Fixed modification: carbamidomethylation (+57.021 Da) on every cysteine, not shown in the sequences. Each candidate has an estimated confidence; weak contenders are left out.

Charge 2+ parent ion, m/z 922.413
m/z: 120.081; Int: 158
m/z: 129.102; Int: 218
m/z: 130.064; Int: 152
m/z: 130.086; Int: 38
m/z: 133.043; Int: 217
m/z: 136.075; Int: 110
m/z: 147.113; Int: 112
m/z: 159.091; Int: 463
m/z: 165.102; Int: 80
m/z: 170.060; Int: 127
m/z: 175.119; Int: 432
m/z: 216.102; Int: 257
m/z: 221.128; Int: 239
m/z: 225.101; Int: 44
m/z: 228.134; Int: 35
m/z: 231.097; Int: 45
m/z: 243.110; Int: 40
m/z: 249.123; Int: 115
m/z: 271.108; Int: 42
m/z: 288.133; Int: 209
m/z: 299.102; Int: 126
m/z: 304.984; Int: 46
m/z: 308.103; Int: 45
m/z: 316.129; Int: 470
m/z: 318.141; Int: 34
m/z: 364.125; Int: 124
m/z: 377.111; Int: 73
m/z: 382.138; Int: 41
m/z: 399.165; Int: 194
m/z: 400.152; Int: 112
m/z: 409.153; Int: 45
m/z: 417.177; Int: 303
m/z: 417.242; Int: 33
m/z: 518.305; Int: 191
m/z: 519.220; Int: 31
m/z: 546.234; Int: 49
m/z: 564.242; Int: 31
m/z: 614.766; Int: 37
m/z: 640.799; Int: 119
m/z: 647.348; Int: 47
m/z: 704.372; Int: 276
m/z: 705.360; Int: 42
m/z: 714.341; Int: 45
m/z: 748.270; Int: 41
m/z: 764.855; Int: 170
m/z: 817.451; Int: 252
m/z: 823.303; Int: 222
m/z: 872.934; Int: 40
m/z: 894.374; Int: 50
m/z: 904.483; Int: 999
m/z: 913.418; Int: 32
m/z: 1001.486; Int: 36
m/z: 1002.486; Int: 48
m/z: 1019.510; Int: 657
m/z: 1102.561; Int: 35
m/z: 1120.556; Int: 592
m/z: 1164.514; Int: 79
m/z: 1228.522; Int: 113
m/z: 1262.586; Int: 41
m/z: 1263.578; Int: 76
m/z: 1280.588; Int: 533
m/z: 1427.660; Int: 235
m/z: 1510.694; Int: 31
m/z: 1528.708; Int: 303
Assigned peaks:
175.12,y(1)+ +R
518.31,y(4)+ +TNK
647.35,y(5)+ +E
704.37,y(6)+ +G
817.45,y(7)+ +L
904.48,y(8)+ +S
1019.51,y(9)+ +N(deam)
1120.56,y(10)+ +T
1280.59,y(11)+ +C
640.80,y(11)++
1427.66,y(12)+ +F
1528.71,y(13)+ +T
764.86,y(13)++
316.13,b(2)+ +WE
417.18,b(3)+ +T
564.24,b(4)+ +F
1002.49,y(9)-NH3+
1262.59,y(11)-H2O+
1510.69,y(13)-H2O+
399.17,b(3)-H2O+
546.23,b(4)-H2O+
288.13,a(2)+
913.42,p-H2O++
221.13,int. TF-CO
231.10,int. ET
249.12,int. TF
308.10,int. FC
377.11,int. CTN(deam)
409.15,int. TFC
120.08,imm F
133.04,imm C(cam)
159.09,imm W
Proposed sequence: WETFCTN(deam)SLGETNKR [0.99]
PTMs: deamidation on N7 | Intensity explained: 74% | From protein: Serine/threonine-protein phosphatase 6 regulatory subunit 3 (Ppp6r3, Q922D4) | Protein positions: 496-510 | Precursor neutral mass: 1842.811 Da | Residues the ladder does not order: W1-E2, T12-K14

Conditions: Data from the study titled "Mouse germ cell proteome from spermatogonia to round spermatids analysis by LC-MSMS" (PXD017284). The biological material was derived from Mus musculus. Sample conditions: material: male germ cells; time: round spermatids; fraction: fraction 1. The digest was prepared with trypsin. Instrument = Q Exactive HF; fragmentation = HCD.